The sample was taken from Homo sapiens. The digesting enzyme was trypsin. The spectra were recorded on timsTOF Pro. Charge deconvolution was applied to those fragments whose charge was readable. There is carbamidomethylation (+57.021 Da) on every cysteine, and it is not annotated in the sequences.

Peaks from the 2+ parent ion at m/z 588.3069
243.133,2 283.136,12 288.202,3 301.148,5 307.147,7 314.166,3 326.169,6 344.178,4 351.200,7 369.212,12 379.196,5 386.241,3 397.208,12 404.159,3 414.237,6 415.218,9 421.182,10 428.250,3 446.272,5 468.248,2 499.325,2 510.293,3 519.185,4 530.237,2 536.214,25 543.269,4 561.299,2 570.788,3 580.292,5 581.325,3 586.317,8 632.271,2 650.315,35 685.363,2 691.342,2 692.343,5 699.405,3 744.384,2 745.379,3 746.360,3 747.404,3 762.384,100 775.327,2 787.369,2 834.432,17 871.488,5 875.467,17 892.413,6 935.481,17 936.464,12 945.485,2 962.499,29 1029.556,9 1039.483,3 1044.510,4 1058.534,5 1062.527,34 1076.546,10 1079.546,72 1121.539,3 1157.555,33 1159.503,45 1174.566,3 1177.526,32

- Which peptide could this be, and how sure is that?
  VNSIIIDNCK
Confidence: firm, 99%

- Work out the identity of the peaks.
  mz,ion
283.136,b3-H2O+
301.148,b3+
307.147,y2+
386.241,a4+
397.208,b4-NH3+
404.159,y3-NH3+
414.237,b4+
421.182,y3+
428.250,internal NSII
510.293,b5-NH3+
519.185,y4-NH3+
536.214,y4+
632.271,y5-NH3+
744.384,y6-H2O+
762.384,y6+
875.467,y7+
945.485,y8-NH3+
962.499,y8+
1058.534,y9-H2O+
1076.546,y9+